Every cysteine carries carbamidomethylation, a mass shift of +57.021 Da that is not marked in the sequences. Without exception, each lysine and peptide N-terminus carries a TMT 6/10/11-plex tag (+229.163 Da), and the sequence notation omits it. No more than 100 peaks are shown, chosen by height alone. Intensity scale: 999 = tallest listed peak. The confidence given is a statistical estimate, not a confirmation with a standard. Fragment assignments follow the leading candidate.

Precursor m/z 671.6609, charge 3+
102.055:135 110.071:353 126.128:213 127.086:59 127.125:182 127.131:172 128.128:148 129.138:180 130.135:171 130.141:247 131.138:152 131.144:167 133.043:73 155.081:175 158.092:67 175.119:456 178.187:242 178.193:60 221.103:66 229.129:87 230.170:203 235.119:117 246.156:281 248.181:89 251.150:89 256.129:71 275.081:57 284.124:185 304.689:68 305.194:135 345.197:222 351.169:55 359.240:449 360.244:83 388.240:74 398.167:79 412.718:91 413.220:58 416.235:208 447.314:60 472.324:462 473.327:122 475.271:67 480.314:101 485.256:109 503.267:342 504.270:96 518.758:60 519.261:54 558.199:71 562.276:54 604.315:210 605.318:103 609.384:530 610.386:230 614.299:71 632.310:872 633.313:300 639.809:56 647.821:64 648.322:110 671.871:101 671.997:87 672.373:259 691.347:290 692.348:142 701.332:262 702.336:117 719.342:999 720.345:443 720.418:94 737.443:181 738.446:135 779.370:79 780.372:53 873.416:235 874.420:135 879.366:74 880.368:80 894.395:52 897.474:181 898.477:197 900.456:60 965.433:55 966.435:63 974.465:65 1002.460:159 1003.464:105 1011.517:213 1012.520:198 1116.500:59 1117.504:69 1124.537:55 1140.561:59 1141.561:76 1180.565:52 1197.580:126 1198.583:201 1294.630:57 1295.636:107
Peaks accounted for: 175.119 = y1, 246.156 = y2, 359.240 = y3, 472.324 = y4, 609.384 = y5, 305.194 = y5^2, 737.443 = y6, 897.474 = y7, 1011.517 = y8, 1140.561 = y9, 1197.580 = y10, 1294.630 = y11, 647.821 = y11^2, 345.197 = b1, 416.235 = b2, 503.267 = b3, 632.310 = b4, 719.342 = b5, 873.416 = b7, 1002.460 = b8, 1116.500 = b9, 158.092 = y1-NH3, 229.129 = y2-NH3, 720.418 = y6-NH3, 1180.565 = y10-NH3, 485.256 = b3-H2O, 614.299 = b4-H2O, 701.332 = b5-H2O, 388.240 = a2, 475.271 = a3, 604.315 = a4, 691.347 = a5, 974.465 = a8, 127.086 = int. PG-CO, 155.081 = int. PG, 251.150 = int. HL, 275.081 = int. NC, 284.124 = int. PGE, 398.167 = int. PGEN, 558.199 = int. PGENC, 102.055 = imm E, 110.071 = imm H, 133.043 = imm C(cam), 230.170 = cleaved tag, 126.128 = reporter ion, 127.125 = reporter ion, 127.131 = reporter ion, 128.128 = reporter ion, 129.138 = reporter ion, 130.135 = reporter ion, 130.141 = reporter ion, 131.138 = reporter ion, 131.144 = reporter ion, 360.244 = y3 iso1, 473.327 = y4 iso1, 504.270 = b3 iso1, 605.318 = a4 iso1, 610.386 = y5 iso1, 633.313 = b4 iso1, 692.348 = a5 iso1, 702.336 = b5-H2O iso1, 720.345 = b5 iso1, 738.446 = y6 iso1, 874.420 = b7 iso1, 898.477 = y7 iso1, 1003.464 = b8 iso1, 1012.520 = y8 iso1, 1117.504 = b9 iso1, 1141.561 = y9 iso1
Likeliest peptide: DASESPGENCQHLLAR
P(correct): 0.99
Theoretical neutral mass: 2011.9584 Da
Precursor mass error: +1.2 ppm
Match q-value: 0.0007
Measured neutral mass: 2011.961 Da
Order taken from the database: none

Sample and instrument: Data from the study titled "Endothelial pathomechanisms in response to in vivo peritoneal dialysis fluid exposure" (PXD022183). The analysed material came from Homo sapiens. The sample was digested using trypsin. Precursors were fragmented using HCD; instrument: Q Exactive.